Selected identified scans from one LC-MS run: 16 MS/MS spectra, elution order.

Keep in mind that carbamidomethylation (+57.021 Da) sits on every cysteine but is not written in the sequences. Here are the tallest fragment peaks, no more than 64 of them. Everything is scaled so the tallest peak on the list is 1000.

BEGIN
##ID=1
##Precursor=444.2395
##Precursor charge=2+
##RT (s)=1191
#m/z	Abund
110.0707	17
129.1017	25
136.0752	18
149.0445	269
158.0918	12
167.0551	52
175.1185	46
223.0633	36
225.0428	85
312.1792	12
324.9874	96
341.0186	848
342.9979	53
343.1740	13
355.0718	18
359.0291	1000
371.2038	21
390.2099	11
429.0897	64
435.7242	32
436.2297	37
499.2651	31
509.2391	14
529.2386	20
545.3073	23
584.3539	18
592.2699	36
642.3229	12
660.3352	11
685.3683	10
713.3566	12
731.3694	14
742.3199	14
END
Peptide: RADGELAR - probable
Modifications: none; Formula: C35H62N14O13; Matched intensity: 7%; Bonds covered: 6 of 7
Fragment annotation: 158.0918 [y1-NH3]; 175.1185 [y1]; 343.1740 [b3]; 435.7242 [precursor-NH3 2+]; 529.2386 [b5]; 545.3073 [y5]; 642.3229 [b6]; 660.3352 [y6]; 685.3683 [a7]; 713.3566 [b7]; 731.3694 [y7]
Probably mixed in: RVDQLKSDQSR, charge 3, m/z 444.57; its peaks: 371.2038 [b3]; 390.2099 [y3]; 499.2651 [b4]; 592.2699 [y5]

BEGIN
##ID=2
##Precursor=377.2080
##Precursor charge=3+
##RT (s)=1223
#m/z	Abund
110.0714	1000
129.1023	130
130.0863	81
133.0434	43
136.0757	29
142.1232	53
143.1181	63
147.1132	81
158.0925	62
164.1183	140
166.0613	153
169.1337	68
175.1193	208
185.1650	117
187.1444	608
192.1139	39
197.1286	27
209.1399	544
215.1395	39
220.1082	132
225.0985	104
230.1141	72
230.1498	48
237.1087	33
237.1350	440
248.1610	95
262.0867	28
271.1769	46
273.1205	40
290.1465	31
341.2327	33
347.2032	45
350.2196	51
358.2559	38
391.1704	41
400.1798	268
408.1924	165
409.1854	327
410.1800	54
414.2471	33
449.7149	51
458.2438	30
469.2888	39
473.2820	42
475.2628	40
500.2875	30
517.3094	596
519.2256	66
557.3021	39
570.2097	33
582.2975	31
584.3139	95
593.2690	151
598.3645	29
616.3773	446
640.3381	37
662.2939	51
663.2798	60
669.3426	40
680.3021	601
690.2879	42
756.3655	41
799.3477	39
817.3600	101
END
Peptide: RLAQDAQTAR - probable
Modifications: none; Formula: C45H80N18O16; Matched intensity: 6%; Bonds covered: 6 of 9
Fragment annotation: 158.0925 [y1-NH3]; 175.1193 [y1]; 341.2327 [b3]; 347.2032 [y3]; 469.2888 [b4]; 475.2628 [y4]; 584.3139 [b5]
Probably mixed in: TLVHSGQCTK, charge 3, m/z 377.53; its peaks: 147.1132 [y1]; 215.1395 [b2]; 248.1610 [y2]; 408.1924 [y3]; 593.2690 [y5]; 680.3021 [y6]; 817.3600 [y7]

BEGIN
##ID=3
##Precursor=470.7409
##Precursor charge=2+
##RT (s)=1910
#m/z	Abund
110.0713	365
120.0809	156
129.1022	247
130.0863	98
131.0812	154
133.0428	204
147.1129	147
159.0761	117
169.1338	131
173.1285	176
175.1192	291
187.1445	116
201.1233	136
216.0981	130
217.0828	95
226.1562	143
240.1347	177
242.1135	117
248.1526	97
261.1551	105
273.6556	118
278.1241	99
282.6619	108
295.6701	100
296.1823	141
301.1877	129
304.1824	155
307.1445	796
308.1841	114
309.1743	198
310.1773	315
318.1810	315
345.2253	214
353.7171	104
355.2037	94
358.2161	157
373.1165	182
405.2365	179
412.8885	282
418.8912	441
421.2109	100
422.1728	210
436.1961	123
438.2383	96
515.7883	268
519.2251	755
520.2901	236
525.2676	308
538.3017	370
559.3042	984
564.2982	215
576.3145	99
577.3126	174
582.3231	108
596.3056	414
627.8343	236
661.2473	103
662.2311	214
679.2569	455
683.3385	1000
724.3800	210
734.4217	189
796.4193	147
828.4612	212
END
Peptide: GSLSASQYK - confident
Modifications: none; Formula: C40H65N11O15; Matched intensity: 21%; Bonds covered: 7 of 8
Fragment annotation: 129.1022 [y1-H2O]; 130.0863 [y1-NH3]; 147.1129 [y1]; 240.1347 [b3-H2O]; 310.1773 [y2]; 421.2109 [y3-NH3]; 438.2383 [y3]; 525.2676 [y4]; 596.3056 [y5]; 683.3385 [y6]; 796.4193 [y7]
Probably mixed in: APKPGSPVCPDCK, charge 3, m/z 471.56; its peaks: 307.1445 [y2]; 422.1728 [y3]; 519.2251 [y4]; 538.3017 [b6]; 679.2569 [y5]; 734.4217 [b8]

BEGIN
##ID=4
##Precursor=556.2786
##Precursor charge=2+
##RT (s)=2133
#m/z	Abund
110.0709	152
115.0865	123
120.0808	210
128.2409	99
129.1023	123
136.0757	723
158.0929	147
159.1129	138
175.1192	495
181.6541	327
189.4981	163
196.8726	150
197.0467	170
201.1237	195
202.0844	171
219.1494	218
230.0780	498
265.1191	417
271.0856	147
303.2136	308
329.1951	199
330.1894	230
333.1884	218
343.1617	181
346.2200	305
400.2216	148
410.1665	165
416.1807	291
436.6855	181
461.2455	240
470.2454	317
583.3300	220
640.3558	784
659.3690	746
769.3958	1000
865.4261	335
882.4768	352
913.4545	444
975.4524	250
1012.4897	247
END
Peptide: NDLEGLHSAR - confident
Modifications: none; Formula: C45H74N16O17; Matched intensity: 38%; Bonds covered: 7 of 9
Fragment annotation: 110.0709 [imm(H)]; 158.0929 [y1-NH3]; 175.1192 [y1]; 202.0844 [a2]; 230.0780 [b2]; 333.1884 [y3]; 343.1617 [b3]; 470.2454 [y4]; 583.3300 [y5]; 640.3558 [y6]; 769.3958 [y7]; 882.4768 [y8]

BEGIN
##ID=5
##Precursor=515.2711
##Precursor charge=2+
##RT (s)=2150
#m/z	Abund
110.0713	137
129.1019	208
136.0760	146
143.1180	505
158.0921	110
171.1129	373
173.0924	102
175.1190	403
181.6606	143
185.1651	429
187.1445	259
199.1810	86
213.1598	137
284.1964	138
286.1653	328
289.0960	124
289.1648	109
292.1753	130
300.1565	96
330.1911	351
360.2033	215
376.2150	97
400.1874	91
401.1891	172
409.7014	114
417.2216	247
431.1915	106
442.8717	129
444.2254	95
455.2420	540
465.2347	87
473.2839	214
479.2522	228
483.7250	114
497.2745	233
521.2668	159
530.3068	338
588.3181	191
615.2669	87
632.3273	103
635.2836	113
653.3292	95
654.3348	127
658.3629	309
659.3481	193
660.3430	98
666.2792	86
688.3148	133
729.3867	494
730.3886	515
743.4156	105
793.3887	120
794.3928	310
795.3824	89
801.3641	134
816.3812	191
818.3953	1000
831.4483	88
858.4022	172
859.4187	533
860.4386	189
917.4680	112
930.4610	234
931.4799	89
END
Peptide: VAEAADLGQR - confident
Modifications: none; Formula: C42H72N14O16; Matched intensity: 27%; Bonds covered: 8 of 9
Fragment annotation: 143.1180 [a2]; 158.0921 [y1-NH3]; 171.1129 [b2]; 175.1190 [y1]; 300.1565 [b3]; 360.2033 [y3]; 473.2839 [y4]; 588.3181 [y5]; 659.3481 [y6]; 730.3886 [y7]; 859.4187 [y8]; 930.4610 [y9]
Probably mixed in: LVCQIQNR, charge 2, m/z 515.78; its peaks: 213.1598 [b2]; 289.1648 [y2]; 417.2216 [y3]; 530.3068 [y4]; 658.3629 [y5]; 818.3953 [y6]; 917.4680 [y7]

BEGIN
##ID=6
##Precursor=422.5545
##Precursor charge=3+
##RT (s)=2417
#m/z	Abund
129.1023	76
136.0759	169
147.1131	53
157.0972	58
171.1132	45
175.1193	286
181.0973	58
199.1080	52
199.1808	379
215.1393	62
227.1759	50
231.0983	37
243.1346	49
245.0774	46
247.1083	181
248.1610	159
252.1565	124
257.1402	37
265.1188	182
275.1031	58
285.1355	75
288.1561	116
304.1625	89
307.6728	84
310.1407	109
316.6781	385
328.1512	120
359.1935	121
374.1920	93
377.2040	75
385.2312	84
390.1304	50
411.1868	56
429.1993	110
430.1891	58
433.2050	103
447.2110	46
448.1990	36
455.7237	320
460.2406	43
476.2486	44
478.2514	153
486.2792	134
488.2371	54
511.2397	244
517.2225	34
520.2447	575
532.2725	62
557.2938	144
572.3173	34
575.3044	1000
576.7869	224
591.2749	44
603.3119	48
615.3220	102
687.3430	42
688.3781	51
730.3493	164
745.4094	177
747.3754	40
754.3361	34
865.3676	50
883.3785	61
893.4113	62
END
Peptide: LIEYDETARR - confident
Modifications: none; Formula: C54H88N16O19; Matched intensity: 48%; Bonds covered: 7 of 9
Fragment annotation: 136.0759 [imm(Y)]; 175.1193 [y1]; 199.1808 [a2]; 215.1393 [internal IE-CO]; 227.1759 [b2]; 231.0983 [internal ET]; 243.1346 [internal IE]; 245.0774 [internal DE]; 252.1565 [y4 2+]; 307.6728 [y5-H2O 2+]; 316.6781 [y5 2+]; 374.1920 [y6 2+]; 385.2312 [y3-NH3]; 447.2110 [y7-NH3 2+]; 455.7237 [y7 2+]; 486.2792 [y4-NH3]; 511.2397 [y8-H2O 2+]; 520.2447 [y8 2+]; 576.7869 [y9 2+]; 615.3220 [y5-NH3]; 730.3493 [y6-NH3]; 747.3754 [y6]; 893.4113 [y7-NH3]
Probably mixed in: HFYSQAVEER, charge 3, m/z 422.54; its peaks: 285.1355 [b2]; 304.1625 [y2]; 433.2050 [y3]; 448.1990 [b3]; 532.2725 [y4]; 603.3119 [y5]

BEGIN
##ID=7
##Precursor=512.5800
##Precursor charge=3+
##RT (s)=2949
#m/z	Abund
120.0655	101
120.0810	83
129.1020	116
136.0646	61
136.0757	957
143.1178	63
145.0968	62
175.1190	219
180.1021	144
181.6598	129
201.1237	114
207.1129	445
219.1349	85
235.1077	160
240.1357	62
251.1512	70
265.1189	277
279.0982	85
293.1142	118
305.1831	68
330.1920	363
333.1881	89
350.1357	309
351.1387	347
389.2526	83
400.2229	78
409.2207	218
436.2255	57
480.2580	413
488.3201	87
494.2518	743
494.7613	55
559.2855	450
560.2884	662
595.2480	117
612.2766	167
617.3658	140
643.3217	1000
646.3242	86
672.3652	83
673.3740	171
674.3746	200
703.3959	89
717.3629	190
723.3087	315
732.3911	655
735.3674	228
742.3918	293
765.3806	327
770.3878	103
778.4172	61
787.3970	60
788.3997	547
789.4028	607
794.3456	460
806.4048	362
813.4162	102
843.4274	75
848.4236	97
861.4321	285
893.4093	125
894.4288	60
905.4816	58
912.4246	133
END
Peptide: LHGGDDQAVYAYAR - confident
Modifications: none; Formula: C67H98N20O22; Matched intensity: 29%; Bonds covered: 8 of 13
Fragment annotation: 136.0757 [imm(Y)]; 175.1190 [y1]; 251.1512 [b2]; 409.2207 [y3]; 480.2580 [y4]; 595.2480 [b6]; 643.3217 [y5]; 723.3087 [b7]; 742.3918 [y6]; 794.3456 [b8]; 893.4093 [b9]
Probably mixed in: LM[Oxidation]DTIMSAK, charge 2, m/z 513.25; its peaks: 305.1831 [y3]; 436.2255 [y4]; 765.3806 [y7]; 912.4246 [y8]

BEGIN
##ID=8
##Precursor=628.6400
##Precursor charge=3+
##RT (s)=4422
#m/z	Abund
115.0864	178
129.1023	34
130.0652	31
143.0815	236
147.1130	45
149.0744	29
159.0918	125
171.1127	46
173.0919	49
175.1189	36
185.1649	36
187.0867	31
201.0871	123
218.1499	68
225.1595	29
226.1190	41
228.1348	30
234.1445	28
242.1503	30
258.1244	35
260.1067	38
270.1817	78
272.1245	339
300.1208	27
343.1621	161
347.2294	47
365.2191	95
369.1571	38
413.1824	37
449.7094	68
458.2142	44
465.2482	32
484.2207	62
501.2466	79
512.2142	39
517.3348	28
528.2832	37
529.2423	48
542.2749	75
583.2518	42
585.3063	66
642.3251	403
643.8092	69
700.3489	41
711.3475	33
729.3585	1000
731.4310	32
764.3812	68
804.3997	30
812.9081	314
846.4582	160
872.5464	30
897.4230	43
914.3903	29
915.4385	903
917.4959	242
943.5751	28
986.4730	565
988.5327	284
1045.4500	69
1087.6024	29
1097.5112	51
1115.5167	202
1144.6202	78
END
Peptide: MQPGALGGGADDRESPLGR - probable
Modifications: none; Formula: C76H126N26O28S; Matched intensity: 9%; Bonds covered: 6 of 18
Fragment annotation: 175.1189 [y1]; 260.1067 [b2]; 465.2482 [y8 2+]; 542.2749 [y17 3+]; 643.8092 [y13 2+]; 700.3489 [y14 2+]; 764.3812 [y16 2+]; 804.3997 [y17-NH3 2+]; 812.9081 [y17 2+]
Probably mixed in: AAEAWSGGYFAK, charge 2, m/z 629.30; its peaks: 143.0815 [b2]; 147.1130 [y1]; 218.1499 [y2]; 272.1245 [b3]; 343.1621 [b4]; 365.2191 [y3]; 528.2832 [y4]; 529.2423 [b5]; 585.3063 [y5]; 642.3251 [y6]; 729.3585 [y7]; 915.4385 [y8]; 986.4730 [y9]; 1115.5167 [y10]

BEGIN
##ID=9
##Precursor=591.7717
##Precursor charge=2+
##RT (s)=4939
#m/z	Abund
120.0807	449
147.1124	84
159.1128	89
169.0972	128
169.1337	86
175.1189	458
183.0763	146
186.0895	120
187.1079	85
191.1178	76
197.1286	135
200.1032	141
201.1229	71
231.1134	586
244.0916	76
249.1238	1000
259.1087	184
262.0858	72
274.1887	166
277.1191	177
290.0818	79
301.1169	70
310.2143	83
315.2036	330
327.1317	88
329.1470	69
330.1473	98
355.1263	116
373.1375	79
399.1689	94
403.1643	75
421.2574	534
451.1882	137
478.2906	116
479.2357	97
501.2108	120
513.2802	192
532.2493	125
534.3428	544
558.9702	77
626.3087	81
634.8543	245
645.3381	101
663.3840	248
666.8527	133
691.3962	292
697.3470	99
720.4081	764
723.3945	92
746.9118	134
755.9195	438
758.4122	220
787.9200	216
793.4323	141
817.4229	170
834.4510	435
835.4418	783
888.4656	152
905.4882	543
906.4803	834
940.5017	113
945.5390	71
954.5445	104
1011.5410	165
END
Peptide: DGAEFVIPTM[Oxidation]S - probable
Modifications: oxidation on M10; Formula: C51H79N11O19S; Matched intensity: 7%; Bonds covered: 3 of 10
Fragment annotation: 120.0807 [imm(F)]; 244.0916 [b3]; 355.1263 [b4-H2O]; 373.1375 [b4]; 451.1882 [y4]; 645.3381 [y6-H2O]
Probably mixed in: VSATCELAFGQHGVPAK, charge 3, m/z 591.30; its peaks: 147.1124 [y1]; 187.1079 [b2]; 315.2036 [y3]; 793.4323 [y8]; 940.5017 [y9]; 1011.5410 [y10]

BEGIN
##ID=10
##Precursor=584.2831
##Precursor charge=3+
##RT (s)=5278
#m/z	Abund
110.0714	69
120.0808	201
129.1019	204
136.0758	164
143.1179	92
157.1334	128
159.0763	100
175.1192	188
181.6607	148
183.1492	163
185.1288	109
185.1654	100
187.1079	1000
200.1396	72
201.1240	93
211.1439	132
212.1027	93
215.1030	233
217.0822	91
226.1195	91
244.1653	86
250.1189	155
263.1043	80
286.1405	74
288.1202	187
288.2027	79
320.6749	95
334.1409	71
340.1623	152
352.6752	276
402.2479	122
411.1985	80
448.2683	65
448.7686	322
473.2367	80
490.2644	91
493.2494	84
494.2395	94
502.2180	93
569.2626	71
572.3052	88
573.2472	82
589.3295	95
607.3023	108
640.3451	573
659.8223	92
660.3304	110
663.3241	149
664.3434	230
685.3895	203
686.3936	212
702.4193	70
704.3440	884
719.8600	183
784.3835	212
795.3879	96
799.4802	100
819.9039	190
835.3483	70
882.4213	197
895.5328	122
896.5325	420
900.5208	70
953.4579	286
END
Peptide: DVSEAAFDLVPNQAM[Oxidation]K - probable
Modifications: oxidation on M15; Formula: C75H119N19O27S; Matched intensity: 40%; Bonds covered: 6 of 15
Fragment annotation: 120.0808 [imm(F)]; 129.1019 [y1-H2O]; 187.1079 [a2]; 215.1030 [b2]; 288.1202 [internal SEA]; 320.6749 [y6-CH4SO 2+]; 334.1409 [internal AFD]; 340.1623 [internal PNQ]; 352.6752 [y6 2+]; 411.1985 [internal PNQA]; 493.2494 [y4]; 502.2180 [b5]; 573.2472 [b6]; 640.3451 [y6-CH4SO]; 704.3440 [y6]; 835.3483 [b8]
Probably mixed in: DVASMFDGVAR, charge 2, m/z 584.28; its peaks: 175.1192 [y1]; 286.1405 [b3]; 402.2479 [y4]; 664.3434 [y6]; 795.3879 [y7]; 882.4213 [y8]; 953.4579 [y9]

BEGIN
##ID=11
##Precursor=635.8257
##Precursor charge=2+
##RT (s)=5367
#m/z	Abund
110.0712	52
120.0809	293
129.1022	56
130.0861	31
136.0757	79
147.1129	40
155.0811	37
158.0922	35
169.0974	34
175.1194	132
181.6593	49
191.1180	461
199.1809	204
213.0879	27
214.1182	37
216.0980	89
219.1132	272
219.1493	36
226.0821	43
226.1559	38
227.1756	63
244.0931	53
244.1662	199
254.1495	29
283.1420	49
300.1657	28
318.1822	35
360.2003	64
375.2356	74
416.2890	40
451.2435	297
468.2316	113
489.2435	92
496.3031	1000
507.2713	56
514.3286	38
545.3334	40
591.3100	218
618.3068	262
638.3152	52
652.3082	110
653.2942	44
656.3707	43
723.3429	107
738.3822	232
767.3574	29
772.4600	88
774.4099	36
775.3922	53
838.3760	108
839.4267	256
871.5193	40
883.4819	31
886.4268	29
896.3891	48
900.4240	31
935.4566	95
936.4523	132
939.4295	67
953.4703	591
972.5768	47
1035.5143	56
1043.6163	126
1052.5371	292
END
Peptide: AFVNTFSESLR - confident
Modifications: none; Formula: C57H87N15O18; Matched intensity: 45%; Bonds covered: 7 of 10
Fragment annotation: 120.0809 [imm(F)]; 158.0922 [y1-NH3]; 175.1194 [y1]; 191.1180 [a2]; 214.1182 [internal VN]; 216.0980 [internal NT]; 219.1132 [b2]; 318.1822 [b3]; 375.2356 [y3]; 468.2316 [y8-H2O 2+]; 591.3100 [y5]; 738.3822 [y6]; 839.4267 [y7]; 935.4566 [y8-H2O]; 936.4523 [y8-NH3]; 953.4703 [y8]; 1035.5143 [y9-NH3]; 1052.5371 [y9]
Probably mixed in: LIATVVQEGVLK, charge 2, m/z 635.39; its peaks: 147.1129 [y1]; 227.1756 [b2]; 416.2890 [y4]; 545.3334 [y5]; 772.4600 [y7]; 972.5768 [y9]; 1043.6163 [y10]

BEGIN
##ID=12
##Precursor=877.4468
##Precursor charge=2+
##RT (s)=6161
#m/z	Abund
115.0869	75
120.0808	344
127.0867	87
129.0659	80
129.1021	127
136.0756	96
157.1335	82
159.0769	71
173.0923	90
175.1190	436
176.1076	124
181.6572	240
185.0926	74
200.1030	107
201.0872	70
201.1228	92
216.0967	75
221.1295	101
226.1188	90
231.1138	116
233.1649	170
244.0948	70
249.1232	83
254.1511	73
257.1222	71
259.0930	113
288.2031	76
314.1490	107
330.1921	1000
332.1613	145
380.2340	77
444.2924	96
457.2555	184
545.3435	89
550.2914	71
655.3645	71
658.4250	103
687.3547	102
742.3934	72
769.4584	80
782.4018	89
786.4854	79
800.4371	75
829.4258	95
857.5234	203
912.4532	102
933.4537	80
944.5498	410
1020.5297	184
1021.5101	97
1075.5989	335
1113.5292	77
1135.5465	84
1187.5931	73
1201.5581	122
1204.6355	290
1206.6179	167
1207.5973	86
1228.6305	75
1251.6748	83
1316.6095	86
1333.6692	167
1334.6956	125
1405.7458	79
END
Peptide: FTTAEEMSAQLTGVLR - confident
Modifications: none; Formula: C75H124N20O26S; Matched intensity: 36%; Bonds covered: 12 of 15
Fragment annotation: 120.0808 [imm(F)]; 175.1190 [y1]; 221.1295 [a2]; 231.1138 [b2-H2O]; 249.1232 [b2]; 288.2031 [y2]; 332.1613 [b3-H2O]; 444.2924 [y4]; 545.3435 [y5]; 658.4250 [y6]; 769.4584 [y7-NH3]; 786.4854 [y7]; 857.5234 [y8]; 944.5498 [y9]; 1075.5989 [y10]; 1204.6355 [y11]; 1333.6692 [y12]

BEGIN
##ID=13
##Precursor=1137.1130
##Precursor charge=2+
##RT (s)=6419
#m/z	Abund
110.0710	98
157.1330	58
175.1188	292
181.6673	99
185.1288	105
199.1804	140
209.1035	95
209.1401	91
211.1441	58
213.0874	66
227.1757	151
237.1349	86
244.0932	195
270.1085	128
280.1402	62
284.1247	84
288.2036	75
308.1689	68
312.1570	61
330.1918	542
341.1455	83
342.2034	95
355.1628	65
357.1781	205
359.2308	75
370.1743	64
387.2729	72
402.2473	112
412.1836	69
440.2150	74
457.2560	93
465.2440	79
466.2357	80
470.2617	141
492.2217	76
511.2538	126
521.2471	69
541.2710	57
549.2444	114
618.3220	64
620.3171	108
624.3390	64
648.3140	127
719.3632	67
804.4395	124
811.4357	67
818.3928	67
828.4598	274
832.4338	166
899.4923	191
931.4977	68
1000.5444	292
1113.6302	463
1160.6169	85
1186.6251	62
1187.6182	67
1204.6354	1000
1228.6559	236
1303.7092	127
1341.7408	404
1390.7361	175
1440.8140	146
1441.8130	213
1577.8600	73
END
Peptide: LLDQITAQSVPGSQFATEVLR - probable
Modifications: none; Formula: C100H165N27O33; Matched intensity: 30%; Bonds covered: 9 of 20
Fragment annotation: 175.1188 [y1]; 199.1804 [a2]; 227.1757 [b2]; 288.2036 [y2]; 342.2034 [b3]; 357.1781 [internal LDQ]; 370.1743 [internal PGSQ]; 387.2729 [y3]; 470.2617 [b4]; 1186.6251 [y11-H2O]; 1187.6182 [y11-NH3]; 1204.6354 [y11]; 1303.7092 [y12]; 1390.7361 [y13]
Probably mixed in: IAVGPDAAHVLDITAPISENIR, charge 2, m/z 1136.62; its peaks: 185.1288 [b2]; 402.2473 [y3]; 618.3220 [y5]; 624.3390 [b7]; 828.4598 [y7]; 832.4338 [b9]; 899.4923 [y8]; 931.4977 [b10]; 1000.5444 [y9]; 1113.6302 [y10]; 1228.6559 [y11]; 1341.7408 [y12]; 1440.8140 [y13]; 1577.8600 [y14]

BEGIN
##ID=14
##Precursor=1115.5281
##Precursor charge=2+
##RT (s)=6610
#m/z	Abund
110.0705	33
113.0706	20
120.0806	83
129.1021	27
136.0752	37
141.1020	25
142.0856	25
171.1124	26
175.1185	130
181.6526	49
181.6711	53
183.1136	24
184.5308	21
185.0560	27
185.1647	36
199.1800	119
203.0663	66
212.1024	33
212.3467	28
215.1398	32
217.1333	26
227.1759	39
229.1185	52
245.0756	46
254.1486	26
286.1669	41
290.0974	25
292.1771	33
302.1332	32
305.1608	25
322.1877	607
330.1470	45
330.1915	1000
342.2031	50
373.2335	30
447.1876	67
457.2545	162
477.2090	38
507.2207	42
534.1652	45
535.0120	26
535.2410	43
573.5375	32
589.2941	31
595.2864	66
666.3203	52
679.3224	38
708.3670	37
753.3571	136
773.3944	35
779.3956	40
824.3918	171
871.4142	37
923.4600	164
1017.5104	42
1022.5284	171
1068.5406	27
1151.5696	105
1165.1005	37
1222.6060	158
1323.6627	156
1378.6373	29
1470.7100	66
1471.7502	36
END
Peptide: LLDSSDEFTAEVVASATGDFR - confident
Modifications: none; Formula: C96H148N24O37; Matched intensity: 52%; Bonds covered: 14 of 20
Fragment annotation: 120.0806 [imm(F)]; 171.1124 [internal VA]; 175.1185 [y1]; 185.0560 [internal DS-H2O]; 199.1800 [a2]; 203.0663 [internal DS]; 227.1759 [b2]; 229.1185 [internal LD]; 245.0756 [internal DE]; 290.0974 [internal DSS]; 302.1332 [internal TAE]; 305.1608 [y2-NH3]; 322.1877 [y2]; 342.2031 [b3]; 477.2090 [y4-NH3]; 595.2864 [y5]; 666.3203 [y6]; 753.3571 [y7]; 824.3918 [y8]; 923.4600 [y9]; 1022.5284 [y10]; 1151.5696 [y11]; 1222.6060 [y12]; 1323.6627 [y13]; 1470.7100 [y14]

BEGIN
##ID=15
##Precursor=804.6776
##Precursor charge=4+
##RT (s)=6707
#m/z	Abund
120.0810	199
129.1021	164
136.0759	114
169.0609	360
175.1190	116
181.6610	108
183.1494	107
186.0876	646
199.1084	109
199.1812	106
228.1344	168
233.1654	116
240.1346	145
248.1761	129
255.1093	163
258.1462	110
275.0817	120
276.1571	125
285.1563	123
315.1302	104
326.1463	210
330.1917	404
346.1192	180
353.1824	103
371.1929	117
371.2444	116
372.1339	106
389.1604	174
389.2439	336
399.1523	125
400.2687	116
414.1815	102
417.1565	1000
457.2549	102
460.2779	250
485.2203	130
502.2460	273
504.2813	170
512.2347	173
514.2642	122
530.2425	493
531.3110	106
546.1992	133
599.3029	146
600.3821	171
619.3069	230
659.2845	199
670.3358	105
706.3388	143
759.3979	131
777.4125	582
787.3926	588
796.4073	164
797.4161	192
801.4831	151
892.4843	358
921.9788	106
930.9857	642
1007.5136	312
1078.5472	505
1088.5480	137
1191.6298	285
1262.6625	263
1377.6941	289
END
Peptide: GQVSAASTILINAEPTATLDALADYETVRPK - probable
Modifications: none; Formula: C140H231N37O49; Matched intensity: 39%; Bonds covered: 13 of 30
Fragment annotation: 129.1021 [y1-H2O]; 136.0759 [imm(Y)]; 169.0609 [b2-NH3]; 186.0876 [b2]; 240.1346 [internal VSA-H2O]; 258.1462 [internal VSA]; 285.1563 [b3]; 315.1302 [internal NAE]; 371.1929 [internal PTAT]; 400.2687 [y3]; 514.2642 [b6]; 599.3029 [internal PTATLD]; 600.3821 [y5]; 796.4073 [y14 2+]; 797.4161 [b9-H2O]; 892.4843 [y7]; 921.9788 [y17-H2O 2+]; 930.9857 [y17 2+]; 1007.5136 [y8]; 1078.5472 [y9]; 1191.6298 [y10]; 1262.6625 [y11]; 1377.6941 [y12]

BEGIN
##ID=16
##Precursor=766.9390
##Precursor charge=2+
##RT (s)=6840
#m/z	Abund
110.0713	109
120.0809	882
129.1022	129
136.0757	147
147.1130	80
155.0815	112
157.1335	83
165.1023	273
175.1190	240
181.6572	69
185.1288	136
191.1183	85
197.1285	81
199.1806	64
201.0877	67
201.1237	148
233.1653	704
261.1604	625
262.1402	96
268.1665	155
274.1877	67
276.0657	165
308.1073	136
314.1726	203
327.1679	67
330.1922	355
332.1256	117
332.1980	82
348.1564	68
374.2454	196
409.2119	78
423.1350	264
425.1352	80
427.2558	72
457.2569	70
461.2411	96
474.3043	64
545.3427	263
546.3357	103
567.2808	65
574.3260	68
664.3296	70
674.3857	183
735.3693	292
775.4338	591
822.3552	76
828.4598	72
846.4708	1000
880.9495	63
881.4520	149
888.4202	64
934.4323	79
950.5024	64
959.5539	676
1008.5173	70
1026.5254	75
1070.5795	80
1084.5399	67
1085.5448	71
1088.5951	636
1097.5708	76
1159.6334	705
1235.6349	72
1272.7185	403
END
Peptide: FLLAELATEATVVR - confident
Modifications: none; Formula: C70H117N17O21; Matched intensity: 65%; Bonds covered: 11 of 13
Fragment annotation: 120.0809 [imm(F)]; 157.1335 [internal LA-CO]; 175.1190 [y1]; 185.1288 [internal LA]; 201.0877 [internal AE]; 201.1237 [internal TV]; 233.1653 [a2]; 261.1604 [b2]; 274.1877 [y2]; 314.1726 [internal LAE]; 374.2454 [b3]; 427.2558 [internal LLAE]; 474.3043 [y4]; 545.3427 [y5]; 574.3260 [b5]; 674.3857 [y6]; 775.4338 [y7]; 828.4598 [y8-H2O]; 846.4708 [y8]; 959.5539 [y9]; 1070.5795 [y10-H2O]; 1088.5951 [y10]; 1159.6334 [y11]; 1272.7185 [y12]
Probably mixed in: FCDLPGIMQHFTIPASAFDK, charge 3, m/z 765.70; its peaks: 147.1130 [y1]; 262.1402 [y2]; 308.1073 [b2]; 409.2119 [y3]; 423.1350 [b3]; 567.2808 [y5]; 735.3693 [y7]

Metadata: Sample organism: Mycobacterium tuberculosis H37Rv. Enzyme: trypsin. MS instrument: Orbitrap Eclipse.